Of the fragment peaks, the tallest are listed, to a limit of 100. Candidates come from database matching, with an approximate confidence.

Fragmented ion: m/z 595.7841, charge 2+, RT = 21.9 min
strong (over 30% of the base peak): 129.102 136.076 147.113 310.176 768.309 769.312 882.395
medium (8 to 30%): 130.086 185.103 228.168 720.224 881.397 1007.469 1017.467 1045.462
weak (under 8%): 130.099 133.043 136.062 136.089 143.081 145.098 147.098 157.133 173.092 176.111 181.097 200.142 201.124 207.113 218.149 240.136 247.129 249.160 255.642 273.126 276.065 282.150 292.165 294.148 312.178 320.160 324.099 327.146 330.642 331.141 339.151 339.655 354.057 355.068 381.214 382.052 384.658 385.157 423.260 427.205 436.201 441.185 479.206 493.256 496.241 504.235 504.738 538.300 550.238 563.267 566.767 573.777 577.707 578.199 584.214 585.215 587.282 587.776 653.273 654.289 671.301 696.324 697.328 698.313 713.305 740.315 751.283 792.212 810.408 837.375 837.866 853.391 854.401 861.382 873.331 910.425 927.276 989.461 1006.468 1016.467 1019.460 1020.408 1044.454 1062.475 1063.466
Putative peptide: [+27.9949]-RPPNC[+57.0215]DIYK
Match probability: 85%
Calculated mass: 1189.5550 Da; Matched intensity: 46%; Bond coverage: 6 of 8; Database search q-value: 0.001; Protein: Kazal-like domain-containing protein (LOC106781590, A0A3Q2I1A3)
Interpreted peaks: 129.102 is y1-H2O, 130.086 is y1-NH3, 133.043 is immonium C(cam), 136.076 is immonium Y, 147.113 is y1, 185.103 is b1, 247.129 is b4(2+), 292.165 is y2-H2O, 310.176 is y2, 327.146 is b5(2+), 384.658 is b6(2+), 423.260 is y3, 493.256 is b4, 584.214 is internal PPNC[+57.0215]D, 698.313 is y5, 740.315 is a6, 751.283 is b6-NH3, 768.309 is b6, 881.397 is b7, 1006.468 is y8, 1016.467 is a8, 1044.454 is b8

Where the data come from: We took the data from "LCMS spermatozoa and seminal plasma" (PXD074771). Sample: Equus caballus. Conditions of this sample: material: spermatozoa (semen pellet). Protein cleavage by trypsin. Peptides were fragmented with HCD and the spectra were recorded on Q Exactive HF.